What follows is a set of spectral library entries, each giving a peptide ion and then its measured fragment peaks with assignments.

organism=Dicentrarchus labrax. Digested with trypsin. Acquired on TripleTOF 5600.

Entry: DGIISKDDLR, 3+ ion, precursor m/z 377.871
129.104 ... 11
216.951 ... 15
227.945 ... 11
240.136 ... 22
245.080 ... 7
255.983 ... 7
288.188 ... 11
298.971 ... 22
299.883 ... 15
299.975 ... 29
342.718 ... 7
350.047 ... 7
367.192 ... 11 <y6^2+>
375.216 ... 11
423.744 ... 37 <y7^2+>
424.226 ... 11
446.182 ... 7
480.280 ... 7 <y8^2+>
518.256 ... 18 <y4>
729.378 ... 7 <b7>
733.371 ... 21 <y6>
1131.612 ... 100
1284.828 ... 4
Confidence in the match: confident, 99%

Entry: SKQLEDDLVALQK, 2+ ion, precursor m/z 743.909
129.103 ... 14 <y1-H2O>
130.109 ... 4
131.085 ... 1
147.117 ... 1
177.113 ... 1
196.147 ... 2
197.137 ... 2
198.128 ... 3
205.100 ... 5
216.135 ... 12 <b2>
222.127 ... 5
232.152 ... 3
233.161 ... 3
240.146 ... 3
242.148 ... 4
257.159 ... 4 <y2-H2O>
258.149 ... 10 <y2-NH3>
259.146 ... 4
275.169 ... 10 <y2>
326.192 ... 5
327.183 ... 6
342.098 ... 3
344.195 ... 12 <b3>
371.212 ... 5
388.256 ... 12 <y3>
389.250 ... 2
440.253 ... 4 <b4-NH3>
457.278 ... 11 <b4>
458.273 ... 2
459.284 ... 36 <y4>
514.258 ... 6
516.262 ... 4
558.357 ... 4 <y5>
572.359 ... 8
586.296 ... 5
587.320 ... 5
588.276 ... 4
628.324 ... 1
637.353 ... 4
670.315 ... 3
671.451 ... 3 <y6>
672.455 ... 5
697.328 ... 3
701.366 ... 8
702.354 ... 2
736.380 ... 4
740.368 ... 4
756.377 ... 4
768.870 ... 3
788.484 ... 5
839.390 ... 7
859.480 ... 5
869.432 ... 4
901.428 ... 6
901.528 ... 4
902.495 ... 12
931.462 ... 7
939.478 ... 4
998.558 ... 3
1013.488 ... 5
1014.534 ... 3
1015.503 ... 3
1029.518 ... 2
1030.537 ... 14 <y9>
1031.532 ... 100
1099.566 ... 3 <b10>
1100.583 ... 5
1101.568 ... 9
1129.576 ... 3
1143.639 ... 12 <y10>
1144.626 ... 7
1145.625 ... 23
1214.658 ... 13
1253.665 ... 4 <y11-H2O>
1254.670 ... 7 <y11-NH3>
1255.675 ... 12
1256.657 ... 3
1271.694 ... 6 <y11>
1272.662 ... 4
1273.696 ... 18
1286.620 ... 5
1286.628 ... 2
1325.734 ... 1
1341.730 ... 3
1343.665 ... 1
1470.748 ... 7
1486.803 ... 44
Confidence in the match: confident, 99%